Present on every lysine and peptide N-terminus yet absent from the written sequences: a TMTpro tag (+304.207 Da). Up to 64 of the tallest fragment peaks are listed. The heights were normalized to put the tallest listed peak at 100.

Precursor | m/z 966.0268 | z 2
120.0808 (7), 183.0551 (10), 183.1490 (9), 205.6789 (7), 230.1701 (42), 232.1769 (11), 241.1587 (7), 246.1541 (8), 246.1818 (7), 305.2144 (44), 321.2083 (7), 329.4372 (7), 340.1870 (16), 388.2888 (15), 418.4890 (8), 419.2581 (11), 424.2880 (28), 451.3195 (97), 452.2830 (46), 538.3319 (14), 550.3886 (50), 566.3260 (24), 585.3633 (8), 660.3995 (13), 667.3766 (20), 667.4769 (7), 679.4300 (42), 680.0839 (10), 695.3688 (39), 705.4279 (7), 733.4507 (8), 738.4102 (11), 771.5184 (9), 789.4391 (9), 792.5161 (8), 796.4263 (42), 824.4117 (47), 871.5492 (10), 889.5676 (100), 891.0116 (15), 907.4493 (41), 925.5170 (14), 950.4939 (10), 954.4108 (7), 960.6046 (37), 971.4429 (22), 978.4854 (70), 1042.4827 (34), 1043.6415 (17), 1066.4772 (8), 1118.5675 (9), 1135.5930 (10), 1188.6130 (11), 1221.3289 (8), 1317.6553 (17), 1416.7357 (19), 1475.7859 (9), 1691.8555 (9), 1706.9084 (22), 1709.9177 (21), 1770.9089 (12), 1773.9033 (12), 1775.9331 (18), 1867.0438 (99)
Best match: FNEEM[Oxidation]APIEVK
Certainty: 0.99
Elemental formula: C74[13C]14H141N15[15N]4O26S; Calculated mass: 1930.0367 Da; Mass error: +1.2 ppm; Backbone bonds with an ion: 10 of 10; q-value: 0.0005; Organism: Mus musculus; Neutral mass: 1930.039 Da; Peptide ends: one end was not made by the enzyme; Order not fixed by the main ion series: none
Fragment annotation: 120.0808 imm(F); 305.2144 whole tag; 340.1870 int PIE; 424.2880 a1; 451.3195 y1; 452.2830 b1; 538.3319 a2; 550.3886 y2; 566.3260 b2; 667.3766 a3; 679.4300 y3; 695.3688 b3; 792.5161 y4; 824.4117 b4; 871.5492 y5-H2O; 889.5676 y5; 907.4493 b5-CH4SO; 954.4108 b5-NH3; 960.6046 y6; 971.4429 b5; 978.4854 b6-CH4SO; 1042.4827 b6; 1043.6415 y7-CH4SO; 1416.7357 b10-CH4SO

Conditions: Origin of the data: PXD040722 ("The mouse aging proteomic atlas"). This one is from Mus musculus. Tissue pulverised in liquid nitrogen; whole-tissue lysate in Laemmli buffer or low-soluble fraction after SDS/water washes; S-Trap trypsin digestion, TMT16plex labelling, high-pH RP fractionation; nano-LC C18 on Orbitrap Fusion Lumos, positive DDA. The sample: strain: C57BL/6J; genotype: wild type; mixed in run: ages 6, 15, 24 and 30 months. Enzymatic digestion was performed using trypsin. The measurements were made on Orbitrap Fusion Lumos.